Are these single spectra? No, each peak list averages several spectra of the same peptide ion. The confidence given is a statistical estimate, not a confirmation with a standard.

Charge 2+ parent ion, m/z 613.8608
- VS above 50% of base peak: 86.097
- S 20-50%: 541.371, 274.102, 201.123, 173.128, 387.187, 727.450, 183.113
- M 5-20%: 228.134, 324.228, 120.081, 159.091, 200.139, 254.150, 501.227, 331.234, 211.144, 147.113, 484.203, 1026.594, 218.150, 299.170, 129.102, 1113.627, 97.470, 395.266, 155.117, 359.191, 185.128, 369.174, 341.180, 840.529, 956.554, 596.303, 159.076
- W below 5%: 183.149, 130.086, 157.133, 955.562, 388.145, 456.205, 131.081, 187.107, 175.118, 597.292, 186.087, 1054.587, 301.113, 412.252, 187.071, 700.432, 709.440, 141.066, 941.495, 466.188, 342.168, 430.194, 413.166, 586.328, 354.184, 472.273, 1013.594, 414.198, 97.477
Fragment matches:
* 147.113 = y1 +K
* 218.150 = y2 +A
* 331.234 = y3 +L
* 541.371 = y5 +PL
* 727.450 = y6 +W
* 840.529 = y7 +I
* 955.562 = y8 +D
* 1026.594 = y9 +A
* 1113.627 = y10 +S
* 201.123 = b2 +LS
* 387.187 = b4 +AD
* 129.102 = y1-H2O
* 130.086 = y1-NH3
* 200.139 = y2-H2O
* 412.252 = y7-NH3(2+)
* 183.113 = b2-H2O
* 254.150 = b3-H2O
* 369.174 = b4-H2O
* 173.128 = a2
* 359.191 = a4
* 131.081 = int. SA-CO
* 141.066 = int. SA-H2O
* 157.133 = int. LA-CO
* 159.076 = int. SA
* 183.149 = int. PL-CO
* 185.128 = int. LA
* 187.071 = int. AD
* 211.144 = int. PL
* 274.102 = int. SAD
* 324.228 = int. PLL
* 395.266 = int. PLLA
* 86.097 = immonium L/I
* 159.091 = immonium W
* 956.554 = y8+i
Likeliest peptide: LSADIWPLLAK, 99%
Molecular formula: C59H95N13O15
Share of listed intensity explained: 77%
Backbone bonds with an ion: 9 of 10
Protein match: UTP--glucose-1-phosphate uridylyltransferase (galU, P0AEP3)
Residues: 220-230
Residues the ladder does not order: P7-L8

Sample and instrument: The sample material stems from Escherichia coli. Which fragmentation method? HCD.